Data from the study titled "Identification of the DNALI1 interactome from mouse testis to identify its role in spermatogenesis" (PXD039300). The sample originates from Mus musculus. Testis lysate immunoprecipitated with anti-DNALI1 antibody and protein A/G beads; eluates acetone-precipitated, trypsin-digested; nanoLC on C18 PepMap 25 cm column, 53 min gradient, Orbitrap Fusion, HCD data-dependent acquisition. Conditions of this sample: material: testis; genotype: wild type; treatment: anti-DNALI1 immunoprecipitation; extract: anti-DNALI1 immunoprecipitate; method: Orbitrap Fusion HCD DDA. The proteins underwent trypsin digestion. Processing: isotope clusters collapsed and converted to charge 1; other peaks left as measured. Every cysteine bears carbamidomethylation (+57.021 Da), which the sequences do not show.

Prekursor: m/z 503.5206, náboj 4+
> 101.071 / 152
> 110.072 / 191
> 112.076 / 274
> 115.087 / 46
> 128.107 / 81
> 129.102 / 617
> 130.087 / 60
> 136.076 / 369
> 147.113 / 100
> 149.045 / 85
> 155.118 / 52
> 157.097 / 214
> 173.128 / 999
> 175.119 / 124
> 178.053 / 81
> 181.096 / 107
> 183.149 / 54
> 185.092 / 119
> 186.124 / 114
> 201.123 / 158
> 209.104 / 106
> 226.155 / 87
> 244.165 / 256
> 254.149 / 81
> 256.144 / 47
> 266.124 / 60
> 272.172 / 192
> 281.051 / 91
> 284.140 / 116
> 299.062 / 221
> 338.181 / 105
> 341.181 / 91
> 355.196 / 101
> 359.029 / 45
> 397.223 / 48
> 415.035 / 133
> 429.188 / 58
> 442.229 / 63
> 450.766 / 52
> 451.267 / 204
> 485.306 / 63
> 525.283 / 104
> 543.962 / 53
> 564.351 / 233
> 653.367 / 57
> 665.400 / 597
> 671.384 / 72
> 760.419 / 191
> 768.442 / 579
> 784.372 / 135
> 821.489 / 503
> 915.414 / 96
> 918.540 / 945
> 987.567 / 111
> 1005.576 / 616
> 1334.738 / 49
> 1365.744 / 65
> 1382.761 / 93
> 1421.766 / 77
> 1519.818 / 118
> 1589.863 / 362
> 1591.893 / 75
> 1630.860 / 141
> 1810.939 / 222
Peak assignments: y1 +K 147.113, y2 +P 244.165, y4 +IQ 485.306, y5 +W 671.384, y6 +P 768.442, y11 1382.761, y12 +H 1519.818, y12++ 760.419, y14 +YQ 1810.939, b2 +TV 201.123, y1-H2O 129.102, y1-NH3 130.087, y2-H2O 226.155, y3-NH3 355.196, y11-NH3 1365.744, y13-NH3 1630.860, a2 173.128, internal-PWI 397.223, internal-YQH 429.188, internal-PWIQ 525.283, Imm-Q 101.071, Imm-H 110.072, Imm-Y 136.076
Proposed sequence: TVYQHQKAMK[Formyl]PWIQPK (prob. 55%); or TVYQHQK[Formyl]AMKPWIQPK (prob. 30%)
The peaks do not settle the modification site.
Source protein: Alpha-S2-casein (CSN1S2, P02663); Position in protein: 197-212; Organism: Bos taurus